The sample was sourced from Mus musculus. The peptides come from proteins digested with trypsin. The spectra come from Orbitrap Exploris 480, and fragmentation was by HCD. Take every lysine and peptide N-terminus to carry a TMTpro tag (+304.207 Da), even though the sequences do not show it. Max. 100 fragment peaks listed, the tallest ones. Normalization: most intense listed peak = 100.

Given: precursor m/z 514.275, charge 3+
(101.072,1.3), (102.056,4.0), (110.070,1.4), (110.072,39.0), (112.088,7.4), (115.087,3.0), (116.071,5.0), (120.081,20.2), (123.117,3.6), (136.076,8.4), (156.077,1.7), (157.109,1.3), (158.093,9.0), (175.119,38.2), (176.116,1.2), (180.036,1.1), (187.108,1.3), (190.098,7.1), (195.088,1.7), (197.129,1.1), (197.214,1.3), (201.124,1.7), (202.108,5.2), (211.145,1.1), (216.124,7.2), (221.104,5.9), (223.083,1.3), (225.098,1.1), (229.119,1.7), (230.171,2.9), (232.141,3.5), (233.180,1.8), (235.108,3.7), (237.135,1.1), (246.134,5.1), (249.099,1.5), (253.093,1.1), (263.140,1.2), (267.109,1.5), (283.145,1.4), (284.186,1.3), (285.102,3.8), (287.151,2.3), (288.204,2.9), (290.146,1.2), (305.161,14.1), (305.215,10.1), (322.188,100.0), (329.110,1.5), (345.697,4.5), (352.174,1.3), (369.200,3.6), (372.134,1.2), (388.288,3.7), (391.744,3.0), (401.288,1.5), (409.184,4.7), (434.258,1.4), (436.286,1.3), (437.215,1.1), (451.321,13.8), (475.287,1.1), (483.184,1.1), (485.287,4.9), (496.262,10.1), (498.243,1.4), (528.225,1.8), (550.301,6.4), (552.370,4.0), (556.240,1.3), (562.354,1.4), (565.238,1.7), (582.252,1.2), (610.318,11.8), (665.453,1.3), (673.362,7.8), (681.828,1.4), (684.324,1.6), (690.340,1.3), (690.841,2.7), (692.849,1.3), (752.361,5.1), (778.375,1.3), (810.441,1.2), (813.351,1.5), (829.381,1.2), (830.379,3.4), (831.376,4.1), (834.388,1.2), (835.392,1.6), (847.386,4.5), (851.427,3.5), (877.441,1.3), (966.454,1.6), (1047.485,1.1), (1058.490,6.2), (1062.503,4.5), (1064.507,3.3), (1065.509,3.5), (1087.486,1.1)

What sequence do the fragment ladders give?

Precursor m/z = 514.275, charge = 3+, neutral mass = 1539.803 Da.

y ions in order from the C-terminus, measured from water plus a proton (19.018):
y1 175.119: +156.101 = R
y2 322.188: +147.069 = F
y3 437.215: +115.027 = D
y4 550.301: +113.086 = L/I
y6 752.361: +202.060 = a mass that would fit A + M, or C + V, or D + S
y7 851.427: +99.066 = V
y8 966.454: +115.027 = D
What remains between the final y ion and the whole peptide (MH+)? 574.36 = a mass that would fit N + R, after taking off the terminal +304.21

Sequence with mass gaps: [574.36 Da]DV[202.060 Da]LDFR. Read L as L or I.

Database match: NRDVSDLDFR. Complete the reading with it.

[TMTpro]-NR accounts for the 574.36 gap (calc. 574.351).
SD accounts for the 202.060 gap (calc. 202.059).
The peptide's calculated mass is 1539.797 Da.

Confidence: 99%
Assignments:
112.088 → imm R-NH3
120.081 → imm F
157.109 → y1-H2O
158.093 → y1-NH3
175.119 → y1
187.108 → VS internal
201.124 → DL-CO internal
229.119 → DL internal
305.161 → y2-NH3
305.215 → whole tag
322.188 → y2
345.697 → b3++
437.215 → y3
496.262 → b6++
550.301 → y4
610.318 → b8++
673.362 → b3-NH3
752.361 → y6
851.427 → y7
966.454 → y8